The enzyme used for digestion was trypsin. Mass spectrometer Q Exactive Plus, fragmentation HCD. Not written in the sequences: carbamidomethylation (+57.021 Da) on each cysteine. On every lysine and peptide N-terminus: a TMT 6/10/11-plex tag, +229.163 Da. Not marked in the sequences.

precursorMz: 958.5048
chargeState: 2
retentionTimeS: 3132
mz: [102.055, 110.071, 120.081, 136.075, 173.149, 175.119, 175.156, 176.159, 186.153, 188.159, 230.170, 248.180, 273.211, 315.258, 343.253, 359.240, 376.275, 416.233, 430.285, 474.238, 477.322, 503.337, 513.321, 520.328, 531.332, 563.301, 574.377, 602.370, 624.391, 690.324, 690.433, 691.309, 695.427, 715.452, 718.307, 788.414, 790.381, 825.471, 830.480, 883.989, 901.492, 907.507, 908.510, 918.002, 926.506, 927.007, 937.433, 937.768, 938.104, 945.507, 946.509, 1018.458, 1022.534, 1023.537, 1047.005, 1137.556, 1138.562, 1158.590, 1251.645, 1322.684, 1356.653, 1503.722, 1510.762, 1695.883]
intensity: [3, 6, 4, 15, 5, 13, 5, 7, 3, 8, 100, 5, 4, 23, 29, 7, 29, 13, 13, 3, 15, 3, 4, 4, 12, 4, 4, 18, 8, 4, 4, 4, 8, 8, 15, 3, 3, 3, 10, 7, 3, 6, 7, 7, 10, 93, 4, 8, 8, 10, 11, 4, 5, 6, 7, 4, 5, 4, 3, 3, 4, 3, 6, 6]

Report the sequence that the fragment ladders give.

The precursor is at m/z 958.5048, its charge is 2+, and its neutral mass is 1914.995 Da.

y ladder as read from the C-terminus, with water plus a proton (19.018) as the base:
y1 376.275: +357.257 = K(+229.16)
y2 477.322: +101.047 = T
y3 624.391: +147.069 = F
y4 695.427: +71.036 = A
The whole peptide (MH+) lies 1220.58 above the last y ion, matching residues not identified by this step

The b series is read from the N-terminus and starts from a proton (1.007):
b1 343.253: +342.246 = L/I with the terminal +229.16
b2 430.285: +87.032 = S
b3 531.332: +101.047 = T
b4 602.370: +71.038 = A
b5 715.452: +113.082 = L/I
b6 830.480: +115.028 = D
b7 945.507: +115.027 = D

b 945.507 plus y 695.427 differs from the neutral mass plus two protons by 276.08 = a gap that may be E + M(+15.99) (this step gives no order)

These singly charged ions give only part of the sequence: LSTALDD[276.08 Da]AFTK. Leu and Ile weigh the same, so both are written L.

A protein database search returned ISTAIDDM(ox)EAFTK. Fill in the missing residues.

276.08: M(ox)E, 276.078 by calculation
The peptide's calculated mass is 1915.001 Da.

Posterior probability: 99%
Ions assigned:
  230.17 cleaved tag
  343.25 b1
  376.28 y1
  315.26 a1
  602.37 b4
  477.32 y2
  430.29 b2
  531.33 b3
  946.51 b7 iso1
  830.48 b6
  945.51 b7
  926.51 p-CH4SO 2+
  624.39 y3
  695.43 y4
  715.45 b5
  908.51 y6-CH4SO iso1
  907.51 y6-CH4SO
  1138.56 y8-CH4SO iso1
  1022.53 y7-CH4SO
  120.08 Imm-F
  1137.56 y8-CH4SO
  574.38 a4
  513.32 b3-H2O
  503.34 a3
  102.06 Imm-E